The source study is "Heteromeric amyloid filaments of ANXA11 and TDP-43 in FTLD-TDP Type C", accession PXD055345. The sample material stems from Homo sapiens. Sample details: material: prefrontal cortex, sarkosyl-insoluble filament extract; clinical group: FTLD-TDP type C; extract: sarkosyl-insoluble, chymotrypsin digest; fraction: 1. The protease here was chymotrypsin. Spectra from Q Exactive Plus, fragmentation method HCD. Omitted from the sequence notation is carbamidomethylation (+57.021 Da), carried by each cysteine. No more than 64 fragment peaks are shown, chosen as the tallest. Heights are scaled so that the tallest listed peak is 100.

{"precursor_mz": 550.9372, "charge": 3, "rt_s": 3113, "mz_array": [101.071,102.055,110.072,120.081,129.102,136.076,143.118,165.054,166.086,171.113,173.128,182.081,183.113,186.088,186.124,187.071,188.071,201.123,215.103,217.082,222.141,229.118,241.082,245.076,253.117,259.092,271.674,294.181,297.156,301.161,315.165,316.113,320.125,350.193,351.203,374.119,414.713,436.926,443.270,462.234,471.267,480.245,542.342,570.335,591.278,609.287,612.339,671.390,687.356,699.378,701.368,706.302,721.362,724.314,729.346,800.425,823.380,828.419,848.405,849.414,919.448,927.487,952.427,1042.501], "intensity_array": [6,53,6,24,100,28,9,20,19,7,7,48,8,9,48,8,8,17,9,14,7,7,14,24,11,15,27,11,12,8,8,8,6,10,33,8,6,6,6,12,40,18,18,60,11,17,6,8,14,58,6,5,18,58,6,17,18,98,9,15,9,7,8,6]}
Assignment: SGRVAVEEVDEEGKF (99%)
Formula: C70H111N19O27; Calculated mass: 1649.7897 Da; Precursor mass error: +0.1 ppm; Matched intensity: 68%; Cleavages seen: 11 of 14; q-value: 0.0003; Species: Homo sapiens; Stretches of unproven order: S1-R3, V4-A5
Fragment ions: 102.055 imm E | 120.081 imm F | 143.118 int(VA-CO) | 166.086 y1 | 171.113 int(VA) | 186.124 int(GK) | 187.071 int(EG) | 201.123 int(VE-CO) | 215.103 int(VD) | 217.082 int(DE-CO) | 229.118 int(VE) | 241.082 int(EE-H2O) | 245.076 int(DE) | 259.092 int(EE) | 294.181 y2 | 297.156 int(EGK-H2O) | 301.161 b3 | 315.165 int(EGK) | 316.113 int(EEG) | 350.193 b7++ | 351.203 y3 | 374.119 int(DEE) | 414.713 b8++ | 443.270 a5 | 462.234 y4-H2O | 471.267 b5 | 480.245 y4 | 542.342 a6 | 570.335 b6 | 591.278 y5-H2O | 609.287 y5 | 699.378 b7 | 706.302 y6-H2O | 724.314 y6 | 800.425 a8 | 823.380 y7 | 828.419 b8 | 927.487 b9 | 952.427 y8